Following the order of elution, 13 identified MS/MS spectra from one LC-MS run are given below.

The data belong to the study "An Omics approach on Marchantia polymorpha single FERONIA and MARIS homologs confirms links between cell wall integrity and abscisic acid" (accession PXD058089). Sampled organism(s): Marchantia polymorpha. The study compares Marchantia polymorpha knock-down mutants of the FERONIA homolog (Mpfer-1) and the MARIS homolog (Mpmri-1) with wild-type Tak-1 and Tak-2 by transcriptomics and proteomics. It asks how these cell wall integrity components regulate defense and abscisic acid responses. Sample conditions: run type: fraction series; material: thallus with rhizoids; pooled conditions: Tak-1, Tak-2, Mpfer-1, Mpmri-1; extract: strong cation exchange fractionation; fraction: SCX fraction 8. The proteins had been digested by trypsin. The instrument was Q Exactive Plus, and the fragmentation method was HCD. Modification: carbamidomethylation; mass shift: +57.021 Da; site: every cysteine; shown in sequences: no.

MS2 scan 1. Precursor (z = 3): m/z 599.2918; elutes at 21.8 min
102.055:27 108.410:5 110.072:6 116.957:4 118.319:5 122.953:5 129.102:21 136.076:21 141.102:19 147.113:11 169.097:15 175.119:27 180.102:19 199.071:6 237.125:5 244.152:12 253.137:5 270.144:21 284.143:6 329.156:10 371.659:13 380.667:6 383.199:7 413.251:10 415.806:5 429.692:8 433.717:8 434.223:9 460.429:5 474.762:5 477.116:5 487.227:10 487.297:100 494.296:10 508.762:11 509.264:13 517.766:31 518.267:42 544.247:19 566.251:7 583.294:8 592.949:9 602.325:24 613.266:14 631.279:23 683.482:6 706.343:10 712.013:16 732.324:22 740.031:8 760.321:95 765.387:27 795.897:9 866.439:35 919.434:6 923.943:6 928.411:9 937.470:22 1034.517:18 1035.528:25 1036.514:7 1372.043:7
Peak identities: y1 +R (175.119) | y4 +PSK (487.297) | y4(2+) (244.152) | y5 +D (602.325) | y6 +Y (765.387) | y6(2+) (383.199) | y7 +T (866.439) | y7(2+) (433.717) | y8 +A (937.470) | y9 +P (1034.517) | y9(2+) (517.766) | b3 +RGD (329.156) | b5 +TG (487.227) | b6 +G (544.247) | b7 +S (631.279) | b8 +E (760.321) | b8(2+) (380.667) | b10 +PA (928.411) | y9-H2O(2+) (508.762) | b7-H2O (613.266) | b8-H2O(2+) (371.659) | a8 (732.324) | precursor-NH3(3+) (592.949) | int(PA-CO) (141.102) | int(PA) (169.097) | int(PAT) (270.144) | imm E (102.055) | imm Y (136.076) | y9-H2O(2+)+i (509.264) | y9(2+)+i (518.267) | y9+i (1035.528)
Possible identities:
1) RGDTGGSEPATYDPSKR at M+2 - 90%
Molecular formula: C73H116N24O29; Order not fixed by the main ion series: R1-D3, T4-G5, P14-K16

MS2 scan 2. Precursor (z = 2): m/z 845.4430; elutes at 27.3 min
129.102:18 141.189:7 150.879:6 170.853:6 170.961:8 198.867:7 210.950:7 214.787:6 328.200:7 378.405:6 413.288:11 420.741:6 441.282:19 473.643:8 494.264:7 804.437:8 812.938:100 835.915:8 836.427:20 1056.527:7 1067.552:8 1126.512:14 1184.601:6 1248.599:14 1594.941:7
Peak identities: y4 (494.264) | y12 (1248.599) | b4 (328.200) | b5 +I (441.282) | b12 (1067.552) | y1-H2O (129.102) | y12-CH4SO (1184.601) | a5 (413.288) | precursor-CH4SO(2+) (812.938) | precursor-NH3(2+) (836.427)
Possible identities:
1) KAGAIGANNQAAQSM(+15.99)LK at M+1 - 90%
Molecular formula: C69H121N23O24S; Protein: Proteasome subunit alpha type (AXG93_3163s1050, A0A176VQG1); Organism: Marchantia polymorpha; Order not fixed by the main ion series: K1-A4, G6-A12, S14-K17

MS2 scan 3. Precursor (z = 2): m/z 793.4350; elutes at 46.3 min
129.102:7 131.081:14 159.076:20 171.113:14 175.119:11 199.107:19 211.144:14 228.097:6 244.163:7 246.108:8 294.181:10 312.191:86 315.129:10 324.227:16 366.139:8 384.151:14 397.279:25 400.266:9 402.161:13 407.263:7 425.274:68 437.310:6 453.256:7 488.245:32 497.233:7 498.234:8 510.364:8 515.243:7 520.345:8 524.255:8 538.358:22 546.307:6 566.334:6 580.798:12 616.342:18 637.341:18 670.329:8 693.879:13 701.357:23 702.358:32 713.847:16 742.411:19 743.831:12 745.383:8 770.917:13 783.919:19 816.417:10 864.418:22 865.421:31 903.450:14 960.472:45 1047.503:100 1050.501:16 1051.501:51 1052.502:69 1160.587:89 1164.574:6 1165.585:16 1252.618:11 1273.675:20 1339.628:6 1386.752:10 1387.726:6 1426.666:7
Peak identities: y1 +R (175.119) | y4 +PSE (488.245) | y5 +K (616.342) | y6 +E (745.383) | y7 +A (816.417) | y8 +S (903.450) | y9 +G (960.472) | y10 +S (1047.503) | y10(2+) (524.255) | y11 +I (1160.587) | y11(2+) (580.798) | y12 +I (1273.675) | y12(2+) (637.341) | y13 +L (1386.752) | y13(2+) (693.879) | y14(2+) +P (742.411) | b2 +TP (199.107) | b3 +L (312.191) | b4 +I (425.274) | b5 +I (538.358) | b3-H2O (294.181) | b4-H2O (407.263) | b5-H2O (520.345) | a2 (171.113) | a4 (397.279) | a5 (510.364) | precursor-H2O(2+) (783.919) | int(SA-CO) (131.081) | int(SA) (159.076) | int(PL) (211.144) | int(PLI) (324.227) | int(PLII) (437.310)
Possible identities:
1) TPLIISGSAEKPSER at M+1 - 99%
Molecular formula: C68H117N19O24; Protein: Protein translocase subunit SecA (Mp_5g09750, A0AAF6BGP6); Organism: Marchantia polymorpha; Order not fixed by the main ion series: P12-E14

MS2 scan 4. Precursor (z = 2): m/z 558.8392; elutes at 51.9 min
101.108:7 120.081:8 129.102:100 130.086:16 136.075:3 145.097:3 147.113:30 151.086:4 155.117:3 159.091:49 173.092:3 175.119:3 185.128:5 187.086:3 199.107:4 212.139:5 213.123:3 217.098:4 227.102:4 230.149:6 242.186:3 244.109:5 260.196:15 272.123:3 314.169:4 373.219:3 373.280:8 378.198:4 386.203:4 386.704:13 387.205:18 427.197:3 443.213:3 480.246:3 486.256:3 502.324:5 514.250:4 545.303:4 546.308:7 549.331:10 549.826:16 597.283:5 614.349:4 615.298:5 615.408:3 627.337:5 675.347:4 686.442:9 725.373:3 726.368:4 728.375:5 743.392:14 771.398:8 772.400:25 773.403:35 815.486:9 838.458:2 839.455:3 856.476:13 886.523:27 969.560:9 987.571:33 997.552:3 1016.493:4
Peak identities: y1 +K (147.113) | y2 +L (260.196) | y3 +I (373.280) | y4 +E (502.324) | y5 +L (615.408) | y6 +A (686.442) | y7 +E (815.486) | y8 +A (886.523) | y9 +T (987.571) | b2 +KT (230.149) | b6 (614.349) | b7 +E (743.392) | b8 +I (856.476) | b9 +L (969.560) | y1-H2O (129.102) | y1-NH3 (130.086) | y2-H2O (242.186) | b2-H2O (212.139) | b2-NH3 (213.123) | b7-NH3 (726.368) | b8-H2O (838.458) | b8-NH3 (839.455) | a1 (101.108) | precursor-H2O(2+) (549.331) | precursor-NH3(2+) (549.826) | int(AEA) (272.123) | int(EAL) (314.169) | int(EALE) (443.213)
Possible identities:
1) KTAEALEILK at M+1 - 99%
Molecular formula: C50H90N12O16; Protein: Phenylalanine ammonia-lyase (Mp_1g05190, A0AAF6ALP3); Organism: Marchantia polymorpha; Order not fixed by the main ion series: none

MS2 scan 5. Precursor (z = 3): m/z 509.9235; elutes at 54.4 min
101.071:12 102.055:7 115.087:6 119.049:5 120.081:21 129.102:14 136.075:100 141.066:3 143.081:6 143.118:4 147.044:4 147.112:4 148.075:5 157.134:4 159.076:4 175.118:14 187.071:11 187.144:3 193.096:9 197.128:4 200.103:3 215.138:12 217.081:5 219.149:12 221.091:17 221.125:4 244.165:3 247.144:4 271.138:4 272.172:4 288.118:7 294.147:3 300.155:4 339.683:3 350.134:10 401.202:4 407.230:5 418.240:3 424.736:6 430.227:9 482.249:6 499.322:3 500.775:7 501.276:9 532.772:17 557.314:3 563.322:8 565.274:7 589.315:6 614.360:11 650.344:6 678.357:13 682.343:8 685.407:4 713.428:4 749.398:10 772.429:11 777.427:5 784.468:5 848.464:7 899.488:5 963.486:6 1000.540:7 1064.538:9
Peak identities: y1 +R (175.118) | y3 +KD (418.240) | y4 +M(+15.99) (565.274) | y5 +I (678.357) | y5(2+) (339.683) | y6 +V (777.427) | y7 +A (848.464) | y7(2+) (424.736) | y8 +D (963.486) | y8(2+) (482.249) | y9 +T (1064.538) | y9(2+) (532.772) | y10(2+) +I (589.315) | y12(2+) +GE (682.343) | b2 +YG (221.091) | b3 +E (350.134) | y4-CH4SO (501.276) | y5-CH4SO (614.360) | y6-CH4SO (713.428) | y7-CH4SO (784.468) | y8-CH4SO (899.488) | y9-CH4SO (1000.540) | y9-CH4SO(2+) (500.775) | y10-CH4SO(2+) (557.314) | y12-CH4SO(2+) (650.344) | a2 (193.096) | int(GE-CO) (159.076) | int(GE) (187.071) | int(IT-CO) (187.144) | int(IT-H2O) (197.128) | int(IT) (215.138) | int(TD) (217.081) | int(TDA) (288.118) | int(GEI) (300.155) | int(GEIT) (401.202) | imm E (102.055) | imm Y (136.075)
Possible identities:
1) YGEITDAVIM(+15.99)KDR at M+1 - 99%
Molecular formula: C65H107N17O23S; Order not fixed by the main ion series: K11-D12

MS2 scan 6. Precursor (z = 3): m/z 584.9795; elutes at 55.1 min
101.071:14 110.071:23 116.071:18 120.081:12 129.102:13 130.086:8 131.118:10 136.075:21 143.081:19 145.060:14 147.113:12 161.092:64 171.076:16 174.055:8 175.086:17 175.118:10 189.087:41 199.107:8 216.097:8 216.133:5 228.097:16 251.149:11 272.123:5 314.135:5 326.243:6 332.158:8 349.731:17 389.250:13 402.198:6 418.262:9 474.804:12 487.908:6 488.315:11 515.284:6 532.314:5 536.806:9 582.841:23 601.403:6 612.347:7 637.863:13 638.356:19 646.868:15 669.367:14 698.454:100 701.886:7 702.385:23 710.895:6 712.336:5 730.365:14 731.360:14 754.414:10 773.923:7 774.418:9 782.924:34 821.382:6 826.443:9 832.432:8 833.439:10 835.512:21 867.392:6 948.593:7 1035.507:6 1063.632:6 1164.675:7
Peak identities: y1 +R (175.118) | y3 +IT (389.250) | y4 +V (488.315) | y5 +L (601.403) | y6 +P (698.454) | y6(2+) (349.731) | y7 +H (835.512) | y7(2+) (418.262) | y8 +L (948.593) | y8(2+) (474.804) | y9 +D (1063.632) | y9(2+) (532.314) | y10 +T (1164.675) | y10(2+) (582.841) | y11(2+) +Q (646.868) | y12(2+) +Q (710.895) | y13(2+) +S (754.414) | y14(2+) +G (782.924) | y15(2+) +S (826.443) | b2 +TS (189.087) | y11-H2O(2+) (637.863) | y11-NH3(2+) (638.356) | y12-H2O(2+) (701.886) | y12-NH3(2+) (702.385) | y14-H2O(2+) (773.923) | y14-NH3(2+) (774.418) | b2-H2O (171.076) | b3-H2O (228.097) | a2 (161.092) | int(SG) (145.060) | int(SQ) (216.097) | int(LH) (251.149) | int(LVI) (326.243) | imm Q (101.071) | imm H (110.071)
Possible identities:
1) TSGSQQTDLHPLVITR - 99%
Molecular formula: C74H125N23O26; Specificity: one end was not made by the enzyme; Order not fixed by the main ion series: I14-T15

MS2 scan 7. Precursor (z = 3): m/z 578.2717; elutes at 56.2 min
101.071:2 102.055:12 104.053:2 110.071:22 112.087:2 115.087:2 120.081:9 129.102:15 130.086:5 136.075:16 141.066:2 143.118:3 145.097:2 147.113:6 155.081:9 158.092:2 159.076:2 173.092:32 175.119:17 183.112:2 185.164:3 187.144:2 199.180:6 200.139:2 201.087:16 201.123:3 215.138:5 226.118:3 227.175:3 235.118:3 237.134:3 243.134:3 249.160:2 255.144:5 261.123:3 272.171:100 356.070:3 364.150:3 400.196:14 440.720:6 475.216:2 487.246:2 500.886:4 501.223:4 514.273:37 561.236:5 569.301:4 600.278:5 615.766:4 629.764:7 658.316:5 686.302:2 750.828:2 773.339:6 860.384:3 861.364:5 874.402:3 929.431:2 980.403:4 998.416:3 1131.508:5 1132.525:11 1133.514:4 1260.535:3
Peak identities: y1 +R (175.119) | y2 +P (272.171) | y6 (658.316) | y7 +D (773.339) | y10 +PYV (1132.525) | b2 +AE (201.087) | b3 +Y (364.150) | b5 +VH (600.278) | b7 +PY (860.384) | b10 +VDG (1131.508) | y1-NH3 (158.092) | y2-NH3 (255.144) | a2 (173.092) | int(HP) (235.118) | int(VH) (237.134) | int(PY) (261.123) | int(YVH) (400.196) | int(PYVD) (475.216) | imm E (102.055) | imm H (110.071) | imm R-NH3 (112.087) | imm Y (136.075)
Possible identities:
1) AEYVHPYVDGVDDPR at M+1 - 99%
Molecular formula: C77H110N20O26; Protein: Uncharacterized protein (AXG93_673s1050, A0A176WI98); Organism: Marchantia polymorpha; Order not fixed by the main ion series: A1-E2, V4-H5, P6-Y7, V11-D13

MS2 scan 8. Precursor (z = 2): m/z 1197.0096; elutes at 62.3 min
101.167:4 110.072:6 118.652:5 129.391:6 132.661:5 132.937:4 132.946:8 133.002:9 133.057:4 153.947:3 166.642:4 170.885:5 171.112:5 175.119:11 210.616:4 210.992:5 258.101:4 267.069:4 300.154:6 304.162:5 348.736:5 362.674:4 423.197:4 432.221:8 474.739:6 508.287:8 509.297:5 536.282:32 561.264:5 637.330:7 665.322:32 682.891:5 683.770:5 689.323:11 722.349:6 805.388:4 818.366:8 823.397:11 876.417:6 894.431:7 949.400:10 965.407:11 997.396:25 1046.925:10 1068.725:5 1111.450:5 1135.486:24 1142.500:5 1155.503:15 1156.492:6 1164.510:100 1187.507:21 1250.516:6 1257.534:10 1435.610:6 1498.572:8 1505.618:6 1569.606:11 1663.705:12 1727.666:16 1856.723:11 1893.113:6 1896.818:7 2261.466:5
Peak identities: y1 +R (175.119) | y2 +E (304.162) | y3 +Q (432.221) | y4 +E (561.264) | y5 +Q (689.323) | y6 +E (818.366) | y7 +M (949.400) | y8 +W (1135.486) | y9 +D (1250.516) | y11 +TM(+15.99) (1498.572) | y12 +A (1569.606) | y14 +GT (1727.666) | y15 +E (1856.723) | y16(2+) +H (997.396) | y17(2+) +V (1046.925) | y18(2+) +E (1111.450) | b2 +IG (171.112) | b3 +E (300.154) | b5 +VH (536.282) | b6 +E (665.322) | b7 +G (722.349) | b8 +T (823.397) | b9 +A (894.431) | b11 +TM(+15.99) (1142.500) | b12 +D (1257.534) | y12-CH4SO (1505.618) | y14-CH4SO (1663.705) | y16-CH4SO(2+) (965.407) | b8-H2O (805.388) | b9-H2O (876.417) | a5 (508.287) | a6 (637.330) | precursor-CH4SO(2+) (1164.510) | precursor-H2O(2+) (1187.507) | int(GEVH) (423.197) | imm H (110.072)
Possible identities:
1) IGEVHEGTATM(+15.99)DWMEQEQER at M+1 - 99%
Molecular formula: C98H150N28O38S2; Protein: Elongation factor G, chloroplastic (AXG93_4577s1040, A0A176W5Y1); Organism: Marchantia polymorpha; Order not fixed by the main ion series: I1-G2, T10-M11

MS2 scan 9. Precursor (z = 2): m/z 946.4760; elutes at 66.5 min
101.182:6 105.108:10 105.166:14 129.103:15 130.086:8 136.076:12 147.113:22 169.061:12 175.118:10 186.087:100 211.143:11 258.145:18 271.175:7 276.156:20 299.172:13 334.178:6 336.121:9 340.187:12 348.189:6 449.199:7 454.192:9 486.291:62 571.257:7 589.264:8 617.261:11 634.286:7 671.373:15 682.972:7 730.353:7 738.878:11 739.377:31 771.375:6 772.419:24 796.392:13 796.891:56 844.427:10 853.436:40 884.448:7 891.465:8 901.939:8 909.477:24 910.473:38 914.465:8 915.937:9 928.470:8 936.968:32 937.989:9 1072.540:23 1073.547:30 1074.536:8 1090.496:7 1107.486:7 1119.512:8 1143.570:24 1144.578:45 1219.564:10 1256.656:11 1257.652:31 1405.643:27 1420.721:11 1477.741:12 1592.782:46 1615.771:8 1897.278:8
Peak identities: y1 +K (147.113) | y2 +E (276.156) | y4 +PL (486.291) | y6 +GQ (671.373) | y7 +T (772.419) | y8 +H (909.477) | y9 +Y (1072.540) | y10 +A (1143.570) | y11 +L (1256.656) | y13(2+) +GY (738.878) | y14(2+) +N(+0.98) (796.392) | b2 +AN (186.087) | b3 +L (299.172) | b6 +N(+0.98)GY (634.286) | b11 (1219.564) | y1-H2O (129.103) | y1-NH3 (130.086) | y2-H2O (258.145) | y8-H2O (891.465) | y15-NH3(2+) (844.427) | b2-NH3 (169.061) | b5-NH3 (454.192) | b6-NH3 (617.261) | a3 (271.175) | precursor-NH3(2+) (936.968) | int(PL) (211.143) | int(GYL) (334.178) | int(N(+0.98)GY) (336.121) | int(PLE) (340.187) | int(YLA) (348.189) | int(LN(+0.98)GY) (449.199) | imm Y (136.076) | y13(2+)+i (739.377) | y14(2+)+i (796.891) | y8+i (910.473) | y9+i (1073.547) | y10+i (1144.578) | y11+i (1257.652)
Possible identities:
1) ANLN(+0.98)GYLAYHTGQPLEK at M+2 - 90%
Molecular formula: C85H128N22O27; Protein: ATP-dependent Clp protease proteolytic subunit (AXG93_1603s1010, A0A176VUW5); Organism: Marchantia polymorpha; Order not fixed by the main ion series: A1-N2, G5-Y6, G12-Q13, P14-L15

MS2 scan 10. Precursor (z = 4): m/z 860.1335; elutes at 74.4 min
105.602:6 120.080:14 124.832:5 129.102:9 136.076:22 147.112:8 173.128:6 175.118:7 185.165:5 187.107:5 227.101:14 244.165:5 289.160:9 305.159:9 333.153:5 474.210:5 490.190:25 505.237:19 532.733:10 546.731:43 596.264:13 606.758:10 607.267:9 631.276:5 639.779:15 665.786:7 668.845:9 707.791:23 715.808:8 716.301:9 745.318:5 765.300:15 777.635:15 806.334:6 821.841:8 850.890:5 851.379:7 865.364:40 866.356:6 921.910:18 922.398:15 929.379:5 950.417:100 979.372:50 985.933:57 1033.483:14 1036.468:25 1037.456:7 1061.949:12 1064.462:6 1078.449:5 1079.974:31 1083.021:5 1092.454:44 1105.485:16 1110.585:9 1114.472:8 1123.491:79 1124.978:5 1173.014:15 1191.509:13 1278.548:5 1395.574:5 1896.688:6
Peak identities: y1 +R (175.118) | y2 +N (289.160) | y4 +SE (505.237) | y7 +GED (806.334) | y10(2+) +RYS (606.758) | y12(2+) +SD (707.791) | y13(2+) +D (765.300) | y14(2+) +L (821.841) | y15(2+) +S (865.364) | y16(2+) +L (921.910) | y17(2+) +G (950.417) | y18(2+) +A (985.933) | y19(2+) +T (1036.468) | y20(2+) +S (1079.974) | y21(2+) +S (1123.491) | y22(2+) +V (1173.014) | b8 (979.372) | b8(2+) (490.190) | b9 +L (1092.454) | b9(2+) (546.731) | b10 +V (1191.509) | b10(2+) (596.264) | b11 +S (1278.548) | b11(2+) (639.779) | y21-H2O(2+) (1114.472) | b4-NH3 (474.210) | b11-NH3(2+) (631.276) | a9 (1064.462) | int(VS) (187.107) | imm Y (136.076)
Possible identities:
1) YGRNDDEELVSSTAGLSLDSDRYSGEDSENR at M+1 - 99%
Molecular formula: C138H214N42O61; Protein: Uncharacterized protein (AXG93_1998s1250, A0A176VPV7); Organism: Marchantia polymorpha; Order not fixed by the main ion series: Y1-E8, S20-D21, R22-S24, G25-D27, S28-E29

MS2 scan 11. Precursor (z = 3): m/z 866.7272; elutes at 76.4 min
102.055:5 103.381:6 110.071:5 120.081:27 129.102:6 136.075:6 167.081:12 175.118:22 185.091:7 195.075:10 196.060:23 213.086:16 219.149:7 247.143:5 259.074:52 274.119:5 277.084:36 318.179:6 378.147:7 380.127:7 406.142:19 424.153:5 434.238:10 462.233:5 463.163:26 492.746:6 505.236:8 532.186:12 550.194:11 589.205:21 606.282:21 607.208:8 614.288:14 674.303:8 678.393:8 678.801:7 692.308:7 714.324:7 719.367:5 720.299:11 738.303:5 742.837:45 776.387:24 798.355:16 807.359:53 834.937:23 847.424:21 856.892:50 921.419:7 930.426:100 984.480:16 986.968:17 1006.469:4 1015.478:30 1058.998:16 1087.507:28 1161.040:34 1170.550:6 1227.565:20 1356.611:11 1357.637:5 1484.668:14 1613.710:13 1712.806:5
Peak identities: y1 +R (175.118) | y4 +SQD (505.236) | y5 +T (606.282) | y6 +I (719.367) | y7 +G (776.387) | y8 +A (847.424) | y9 +H (984.480) | y9(2+) (492.746) | y11 +GE (1170.550) | y12 +G (1227.565) | y12(2+) (614.288) | y13 +E (1356.611) | y14(2+) +A (714.324) | y15 +G (1484.668) | y15(2+) (742.837) | y16(2+) +E (807.359) | y17(2+) +V (856.892) | y18(2+) +F (930.426) | y19(2+) +I (986.968) | y20(2+) +G (1015.478) | y21(2+) +S (1058.998) | y22(2+) +G (1087.507) | y23(2+) +F (1161.040) | b2 +EM(+15.99) (277.084) | b3 +F (424.153) | b7 (738.303) | y16-H2O(2+) (798.355) | y18-H2O(2+) (921.419) | y20-H2O(2+) (1006.469) | b2-CH4SO (213.086) | b2-H2O (259.074) | b3-H2O (406.142) | b4-H2O (463.163) | b5-H2O (550.194) | b7-H2O (720.299) | a1 (102.055) | int(FV-CO) (219.149) | int(FV) (247.143) | int(GIF) (318.179) | imm H (110.071) | imm F (120.081)
Possible identities:
1) EM(+15.99)FGSGIFVEGAEGGEHAGITSQDR at M+1 - 99%
Molecular formula: C109H165N31O41S; Order not fixed by the main ion series: E1-M2, G15-E16, S22-D24

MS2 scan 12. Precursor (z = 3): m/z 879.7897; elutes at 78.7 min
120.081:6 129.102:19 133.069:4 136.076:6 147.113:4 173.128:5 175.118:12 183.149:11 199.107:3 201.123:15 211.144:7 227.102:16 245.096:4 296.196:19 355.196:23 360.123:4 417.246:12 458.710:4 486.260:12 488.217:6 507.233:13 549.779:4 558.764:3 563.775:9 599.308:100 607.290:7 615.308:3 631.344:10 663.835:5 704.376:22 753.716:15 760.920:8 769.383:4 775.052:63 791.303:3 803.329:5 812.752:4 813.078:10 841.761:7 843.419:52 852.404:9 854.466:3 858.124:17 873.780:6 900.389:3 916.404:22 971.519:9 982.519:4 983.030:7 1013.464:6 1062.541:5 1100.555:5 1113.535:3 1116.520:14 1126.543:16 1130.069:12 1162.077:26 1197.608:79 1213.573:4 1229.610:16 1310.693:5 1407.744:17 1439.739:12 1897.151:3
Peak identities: y1 +R (175.118) | y3 +LE (417.246) | y5 +VD (631.344) | y7 +PD (843.419) | y8 +K (971.519) | y8(2+) (486.260) | y9 +E (1100.555) | y10 +P (1197.608) | y10(2+) (599.308) | y11 +I (1310.693) | y12 +P (1407.744) | y12(2+) (704.376) | y13(2+) +I (760.920) | y17(2+) (982.519) | y20(2+) +PM(+15.99)D (1162.077) | y20(3+) (775.052) | y21(3+) +I (812.752) | y22(3+) +S (841.761) | b2 +IS (201.123) | b10 (1116.520) | b10(2+) (558.764) | b11 +I (1229.610) | b11(2+) (615.308) | b12(2+) +P (663.835) | b13 +I (1439.739) | y20-CH4SO(2+) (1130.069) | b3-H2O (296.196) | a2 (173.128) | precursor-CH4SO(3+) (858.124) | precursor-NH3(3+) (873.780) | int(IP-CO) (183.149) | int(PE-CO) (199.107) | int(IP) (211.144) | int(PE) (227.102) | int(PM(+15.99)) (245.096) | int(PEK) (355.196) | int(PM(+15.99)D) (360.123) | int(PM(+15.99)DK) (488.217)
Possible identities:
1) ISIPM(+15.99)DKEGEIPIPEKPDVDLER at M+1 - 98%
Molecular formula: C115H190N28O40S; Order not fixed by the main ion series: P4-D6, K7-E10, P17-D18, V19-D20, L21-E22

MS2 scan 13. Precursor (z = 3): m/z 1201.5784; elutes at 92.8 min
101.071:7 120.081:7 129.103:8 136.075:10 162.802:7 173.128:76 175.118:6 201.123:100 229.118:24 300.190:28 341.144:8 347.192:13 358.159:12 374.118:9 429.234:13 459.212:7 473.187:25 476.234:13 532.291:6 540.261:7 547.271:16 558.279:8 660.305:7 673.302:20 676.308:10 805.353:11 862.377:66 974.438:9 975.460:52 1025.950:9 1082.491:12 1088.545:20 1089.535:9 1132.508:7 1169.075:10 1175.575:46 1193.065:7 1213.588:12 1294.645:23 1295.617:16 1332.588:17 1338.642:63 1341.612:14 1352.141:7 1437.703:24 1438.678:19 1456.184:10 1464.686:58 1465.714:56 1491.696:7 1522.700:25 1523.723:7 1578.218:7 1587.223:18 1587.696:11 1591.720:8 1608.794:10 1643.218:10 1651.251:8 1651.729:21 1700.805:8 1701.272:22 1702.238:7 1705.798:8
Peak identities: y3 +AEK (347.192) | y4 +E (476.234) | y5 +A (547.271) | y6 +E (676.308) | y7 +E (805.353) | y8 +G (862.377) | y9 +I (975.460) | y10 +I (1088.545) | y11 +S (1175.575) | y12 +Y (1338.642) | y13 +V (1437.703) | y22(2+) (1294.645) | y23(2+) +D (1352.141) | y25(2+) +PQ (1464.686) | y28(2+) +EED (1651.251) | y29(2+) +V (1700.805) | b2 +TV (201.123) | b3 +V (300.190) | b4 +E (429.234) | b5 +E (558.279) | b6 +D (673.302) | b11 (1332.588) | b14 +PYL (1705.798) | b17(2+) +CQG (1025.950) | b18(2+) +L (1082.491) | y1-H2O (129.103) | y4-NH3 (459.212) | y25-NH3(2+) (1456.184) | y27-NH3(2+) (1578.218) | b5-H2O (540.261) | a2 (173.128) | int(VE) (229.118) | int(DPQ) (341.144) | int(VEE) (358.159) | int(EED) (374.118) | int(VEED) (473.187) | int(PQDYR) (660.305) | imm Q (101.071) | imm Y (136.075)
Possible identities:
1) TVVEEDPQDYRPYLCQGLVYSIIGEEAEAEK at M+2 - 99%
Molecular formula: C158H242N38O56S; Order not fixed by the main ion series: T1-V2, P7-Q8, Y10-R11, P12-L14, C15-G17, A29-K31